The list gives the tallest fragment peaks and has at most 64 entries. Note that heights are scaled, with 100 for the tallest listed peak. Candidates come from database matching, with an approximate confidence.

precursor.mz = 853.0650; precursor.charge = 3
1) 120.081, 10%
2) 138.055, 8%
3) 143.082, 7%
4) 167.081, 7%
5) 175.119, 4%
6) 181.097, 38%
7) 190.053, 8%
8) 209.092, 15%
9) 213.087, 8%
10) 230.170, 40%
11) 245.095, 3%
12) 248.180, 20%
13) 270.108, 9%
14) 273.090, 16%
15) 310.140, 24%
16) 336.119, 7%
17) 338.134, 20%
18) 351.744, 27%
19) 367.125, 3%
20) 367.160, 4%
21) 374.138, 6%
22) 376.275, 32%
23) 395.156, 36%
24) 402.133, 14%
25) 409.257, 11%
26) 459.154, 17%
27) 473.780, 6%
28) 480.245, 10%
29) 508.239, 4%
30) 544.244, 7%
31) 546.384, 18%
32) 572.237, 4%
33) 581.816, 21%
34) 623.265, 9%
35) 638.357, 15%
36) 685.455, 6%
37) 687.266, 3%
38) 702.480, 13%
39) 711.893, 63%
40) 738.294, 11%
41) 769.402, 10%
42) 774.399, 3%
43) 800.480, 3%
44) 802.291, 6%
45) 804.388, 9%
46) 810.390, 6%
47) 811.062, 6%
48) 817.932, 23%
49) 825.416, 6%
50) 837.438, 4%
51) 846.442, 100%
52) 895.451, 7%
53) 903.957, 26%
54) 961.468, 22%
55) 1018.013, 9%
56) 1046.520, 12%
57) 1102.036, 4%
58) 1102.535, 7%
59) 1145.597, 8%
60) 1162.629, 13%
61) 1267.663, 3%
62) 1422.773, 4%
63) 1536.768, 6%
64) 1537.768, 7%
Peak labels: 376.275 = y1 +K[TMT6plex], 546.384 = y3 +GL, 702.480 = y4 +R, 351.744 = y4²⁺, 409.257 = y5²⁺ +D, 473.780 = y6²⁺ +E, 1162.629 = y8 +SE, 581.816 = y8²⁺, 638.357 = y9²⁺ +L, 1422.773 = y10 +F, 711.893 = y10²⁺, 769.402 = y11²⁺ +D, 817.932 = y12²⁺ +P, 846.442 = y13²⁺ +G, 903.957 = y14²⁺ +D, 961.468 = y15²⁺ +D, 1018.013 = y16²⁺ +L, 1046.520 = y17²⁺ +G, 190.053 = b1 +[Acetyl]-M[Oxidation], 685.455 = y4-NH3, 800.480 = y5-NH3, 1145.597 = y8-NH3, 837.438 = y13-H2O²⁺, 1102.036 = y18-H2O²⁺, 1102.535 = y18-NH3²⁺, 273.090 = b2-CH4SO, 402.133 = b3-CH4SO, 459.154 = b4-CH4SO, 572.237 = b5-CH4SO, 687.266 = b6-CH4SO, 802.291 = b7-CH4SO, 213.087 = internal PD, 270.108 = internal DGP, 120.081 = F immonium, 230.170 = cleaved tag
Peptide matches:
1. [Acetyl]-M[Oxidation]M[Oxidation]EGLDDGPDFLSEEDRGLK[TMT6plex] [90%]
PTMs: acetylation on the N-terminus, oxidation on M1, oxidation on M2 and a TMT 6/10/11-plex tag on K20
Elemental formula: C104[13C]4H170N25[15N]O41S2
Bonds covered: 16 of 19
Source protein: Sorting nexin-6 (SNX6, Q9UNH7)
Protein positions: 1-20
Neutral mass: 2556.173 Da
Residues the ladder does not order: M2-E3, S13-E14, G18-L19

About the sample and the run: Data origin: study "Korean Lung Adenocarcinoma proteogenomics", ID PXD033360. Organism of origin: Homo sapiens. Sample details: material: lung tissue; clinical group: never-smoker lung adenocarcinoma without EGFR or ALK alteration; extract: tryptic peptides, high-pH reversed-phase fraction, global proteome; fraction: 23. Digestion: trypsin. The peptide ions were fragmented by HCD; the mass spectrometer was Q Exactive.